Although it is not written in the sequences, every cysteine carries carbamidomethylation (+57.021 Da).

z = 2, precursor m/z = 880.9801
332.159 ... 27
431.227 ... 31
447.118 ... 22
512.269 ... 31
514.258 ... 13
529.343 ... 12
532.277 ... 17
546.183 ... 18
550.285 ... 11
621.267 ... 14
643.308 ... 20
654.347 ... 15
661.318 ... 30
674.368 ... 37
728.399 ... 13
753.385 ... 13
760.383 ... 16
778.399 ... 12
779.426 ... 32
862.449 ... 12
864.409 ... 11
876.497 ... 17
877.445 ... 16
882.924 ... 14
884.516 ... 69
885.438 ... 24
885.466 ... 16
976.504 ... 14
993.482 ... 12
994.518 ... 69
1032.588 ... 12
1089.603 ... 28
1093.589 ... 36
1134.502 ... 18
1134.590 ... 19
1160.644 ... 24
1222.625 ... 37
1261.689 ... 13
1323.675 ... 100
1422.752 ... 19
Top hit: SLGLETAGGVM(ox)TVLIQR
Confidence: 0.90
Modified residues: oxidation on M11
Elemental formula: C75H133N21O25S
Calculated monoisotopic mass: 1759.9502 Da
From protein: Heat shock 70 kDa protein 3 (HSP70-3, O65719)
Protein positions: 406-422
Protein's organism: Arabidopsis thaliana
Specificity: one end was not made by the enzyme
Order not fixed by the main ion series: S1-E5, G9-V10, M11-V13, L14-R17
Fragment assignments:
529.343 y4
654.347 b7-18
876.497 y7
885.466 b10
1032.588 y9
1089.603 y10
1160.644 y11
1261.689 y12

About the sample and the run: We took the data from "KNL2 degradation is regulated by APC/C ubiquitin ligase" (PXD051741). Source organism: Arabidopsis thaliana. Recorded for this sample: extract: IgG bead affinity purification, in-gel tryptic digest. Proteins were proteolysed with trypsin. What were the spectra measured on? maXis.